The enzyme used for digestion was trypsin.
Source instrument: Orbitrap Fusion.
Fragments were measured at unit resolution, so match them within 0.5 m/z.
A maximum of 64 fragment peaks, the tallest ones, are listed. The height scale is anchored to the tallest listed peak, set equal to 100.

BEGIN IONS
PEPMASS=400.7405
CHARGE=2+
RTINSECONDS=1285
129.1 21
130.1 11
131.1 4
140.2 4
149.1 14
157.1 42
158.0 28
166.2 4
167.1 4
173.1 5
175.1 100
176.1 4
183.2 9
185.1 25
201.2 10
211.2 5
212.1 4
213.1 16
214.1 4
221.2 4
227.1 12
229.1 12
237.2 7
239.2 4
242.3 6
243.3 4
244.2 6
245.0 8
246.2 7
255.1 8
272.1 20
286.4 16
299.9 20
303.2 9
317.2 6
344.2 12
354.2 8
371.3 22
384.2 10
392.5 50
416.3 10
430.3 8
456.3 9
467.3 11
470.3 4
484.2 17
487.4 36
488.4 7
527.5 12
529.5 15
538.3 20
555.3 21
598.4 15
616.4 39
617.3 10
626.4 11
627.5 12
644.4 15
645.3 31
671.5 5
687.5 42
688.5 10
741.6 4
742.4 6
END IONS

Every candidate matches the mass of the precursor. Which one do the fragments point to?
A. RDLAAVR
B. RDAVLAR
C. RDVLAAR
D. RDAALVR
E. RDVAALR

Answer: C
b and y ions matched: 9 for A, 8 for B, 12 for C, 6 for D and 8 for E.

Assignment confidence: 0.99
Labelled peaks: 175.1: y1 | 246.2: y2 | 317.2: y3 | 430.3: y4 | 529.5: y5 | 644.4: y6 | 272.1: b2 | 371.3: b3 | 484.2: b4 | 555.3: b5 | 626.4: b6 | 157.1: y1-H2O | 229.1: y2-NH3 | 255.1: b2-NH3 | 354.2: b3-NH3 | 467.3: b4-NH3 | 538.3: b5-NH3 | 129.1: a1 | 244.2: a2 | 456.3: a4 | 598.4: a6